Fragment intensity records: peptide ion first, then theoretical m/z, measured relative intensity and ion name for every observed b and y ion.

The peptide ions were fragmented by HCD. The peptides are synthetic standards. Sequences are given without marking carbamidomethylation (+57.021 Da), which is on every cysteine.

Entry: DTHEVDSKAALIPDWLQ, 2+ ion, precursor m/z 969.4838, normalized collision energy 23
MZ=658.320|INT=100 = y5
MZ=1280.648|INT=54 = b12
MZ=839.907|INT=28 = b15 2+
MZ=896.449|INT=26 = b16 2+
MZ=771.404|INT=17 = y6
MZ=1167.564|INT=14 = b11
MZ=582.252|INT=6 = b5
MZ=260.160|INT=6 = y2
MZ=483.183|INT=6 = b4
MZ=697.279|INT=6 = b6
MZ=1054.480|INT=5 = b10
MZ=147.076|INT=5 = y1
MZ=861.446|INT=5 = y15 2+
MZ=446.240|INT=4 = y3
MZ=912.406|INT=3 = b8
MZ=640.828|INT=3 = b12 2+
MZ=884.488|INT=3 = y7
MZ=983.443|INT=3 = b9
MZ=354.141|INT=2 = b3
MZ=784.311|INT=2 = b7
MZ=746.868|INT=2 = b14 2+
MZ=1241.689|INT=2 = y11
MZ=1356.716|INT=2 = y12
MZ=911.970|INT=2 = y16 2+
MZ=955.525|INT=1 = y8
MZ=689.354|INT=1 = b13 2+
MZ=584.286|INT=1 = b11 2+
MZ=1492.728|INT=1 = b14
MZ=1455.784|INT=1 = y13
MZ=1154.657|INT=1 = y10
MZ=561.267|INT=1 = y4

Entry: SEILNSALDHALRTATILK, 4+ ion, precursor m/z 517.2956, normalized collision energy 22
MZ=617.367|INT=100 = y17 3+
MZ=579.672|INT=48 = y16 3+
MZ=217.082|INT=30 = b2
MZ=812.462|INT=18 = y15 2+
MZ=541.977|INT=17 = y15 3+
MZ=330.166|INT=9 = b3
MZ=755.441|INT=7 = y14 2+
MZ=676.406|INT=5 = y12 2+
MZ=711.925|INT=4 = y13 2+
MZ=503.963|INT=4 = y14 3+
MZ=619.864|INT=3 = y11 2+
MZ=869.005|INT=3 = y16 2+
MZ=660.381|INT=2 = y18 3+
MZ=562.351|INT=2 = y10 2+
MZ=443.250|INT=2 = b4
MZ=147.113|INT=1 = y1
MZ=644.325|INT=1 = b6
MZ=375.236|INT=1 = y10 3+
MZ=260.197|INT=1 = y2

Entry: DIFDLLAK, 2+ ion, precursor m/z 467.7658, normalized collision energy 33
MZ=706.413|INT=100 = y6
MZ=376.187|INT=38 = b3
MZ=559.345|INT=28 = y5
MZ=229.118|INT=22 = b2
MZ=444.318|INT=21 = y4
MZ=218.150|INT=20 = y2
MZ=331.234|INT=16 = y3
MZ=147.113|INT=11 = y1

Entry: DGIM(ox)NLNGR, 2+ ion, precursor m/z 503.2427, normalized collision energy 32
MZ=573.310|INT=100 = y5
MZ=720.346|INT=92 = y6
MZ=346.183|INT=64 = y3
MZ=459.267|INT=36 = y4
MZ=286.140|INT=30 = b3
MZ=232.140|INT=21 = y2
MZ=360.677|INT=16 = y6 2+
MZ=433.175|INT=9 = b4
MZ=175.119|INT=9 = y1
MZ=173.056|INT=8 = b2
MZ=417.219|INT=8 = y7 2+
MZ=833.430|INT=2 = y7
MZ=547.218|INT=2 = b5
MZ=660.302|INT=2 = b6

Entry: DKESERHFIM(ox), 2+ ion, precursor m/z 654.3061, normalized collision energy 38
MZ=515.241|INT=100 = b8 2+
MZ=166.053|INT=82 = y1
MZ=279.137|INT=40 = y2
MZ=373.172|INT=37 = b3
MZ=373.177|INT=37 = b6 2+
MZ=935.440|INT=35 = y7
MZ=244.129|INT=34 = b2
MZ=882.406|INT=33 = b7
MZ=441.707|INT=32 = b7 2+
MZ=1064.483|INT=31 = y8
MZ=571.783|INT=30 = b9 2+
MZ=1029.475|INT=23 = b8
MZ=745.348|INT=22 = b6
MZ=596.793|INT=13 = y9 2+
MZ=563.265|INT=10 = y4
MZ=719.366|INT=9 = y5
MZ=848.408|INT=9 = y6
MZ=426.206|INT=5 = y3
MZ=1142.559|INT=4 = b9
MZ=532.745|INT=4 = y8 2+
MZ=460.204|INT=4 = b4
MZ=468.224|INT=3 = y7 2+

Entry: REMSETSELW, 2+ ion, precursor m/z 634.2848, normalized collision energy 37
MZ=950.388|INT=100 = b8
MZ=205.097|INT=43 = y1
MZ=633.266|INT=16 = b5
MZ=821.346|INT=13 = b7
MZ=1063.472|INT=13 = b9
MZ=318.181|INT=10 = y2
MZ=734.314|INT=8 = b6
MZ=504.223|INT=5 = b4
MZ=417.191|INT=3 = b3
MZ=317.137|INT=2 = b5 2+

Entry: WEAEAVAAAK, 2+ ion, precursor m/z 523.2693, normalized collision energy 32
MZ=730.409|INT=100 = y8
MZ=859.452|INT=40 = y9
MZ=316.129|INT=34 = b2
MZ=530.330|INT=27 = y6
MZ=360.224|INT=25 = y4
MZ=659.372|INT=25 = y7
MZ=289.187|INT=16 = y3
MZ=459.293|INT=14 = y5
MZ=218.150|INT=11 = y2
MZ=147.113|INT=11 = y1
MZ=387.166|INT=5 = b3
MZ=516.209|INT=1 = b4
MZ=686.314|INT=1 = b6
MZ=230.150|INT=1 = y5 2+
MZ=757.352|INT=1 = b7
MZ=587.246|INT=1 = b5
MZ=430.230|INT=1 = y9 2+

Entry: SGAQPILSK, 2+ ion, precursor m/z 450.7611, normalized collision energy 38
MZ=557.366|INT=100 = y5
MZ=145.061|INT=98 = b2
MZ=347.229|INT=85 = y3
MZ=234.145|INT=79 = y2
MZ=216.098|INT=53 = b3
MZ=147.113|INT=42 = y1
MZ=460.313|INT=19 = y4
MZ=344.156|INT=5 = b4
MZ=279.186|INT=5 = y5 2+
MZ=813.483|INT=3 = y8
MZ=756.461|INT=3 = y7
MZ=554.293|INT=2 = b6

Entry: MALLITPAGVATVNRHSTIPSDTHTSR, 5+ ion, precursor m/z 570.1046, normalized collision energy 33
MZ=450.712|INT=100 = y8 2+
MZ=203.085|INT=99 = b2
MZ=900.417|INT=93 = y8
MZ=316.169|INT=85 = b3
MZ=735.377|INT=50 = y21 3+
MZ=940.472|INT=39 = y17 2+
MZ=301.156|INT=37 = y5 2+
MZ=601.294|INT=30 = y11 2+
MZ=601.305|INT=30 = y5
MZ=429.253|INT=29 = b4
MZ=679.347|INT=23 = y19 3+
MZ=363.199|INT=21 = y3
MZ=627.317|INT=21 = y17 3+
MZ=1018.517|INT=20 = y19 2+
MZ=904.954|INT=19 = y16 2+
MZ=703.026|INT=17 = y20 3+
MZ=1054.036|INT=16 = y20 2+
MZ=250.632|INT=13 = y4 2+
MZ=803.364|INT=13 = y7
MZ=175.119|INT=12 = y1
MZ=769.060|INT=12 = y22 3+
MZ=500.258|INT=11 = y4
MZ=854.430|INT=9 = y15 2+
MZ=603.638|INT=9 = y16 3+
MZ=804.896|INT=8 = y14 2+
MZ=643.385|INT=7 = b6
MZ=716.332|INT=7 = y6
MZ=542.337|INT=7 = b5
MZ=262.151|INT=6 = y2
MZ=1102.562|INT=5 = y21 2+
MZ=507.254|INT=5 = y9 2+
MZ=1013.501|INT=5 = y9
MZ=1114.549|INT=4 = y10
MZ=660.340|INT=4 = y18 3+
MZ=990.006|INT=4 = y18 2+
MZ=402.186|INT=3 = y7 2+
MZ=868.496|INT=3 = b9
MZ=358.670|INT=3 = y6 2+
MZ=1201.581|INT=3 = y11
MZ=536.933|INT=2 = y14 3+
MZ=372.188|INT=1 = y10 3+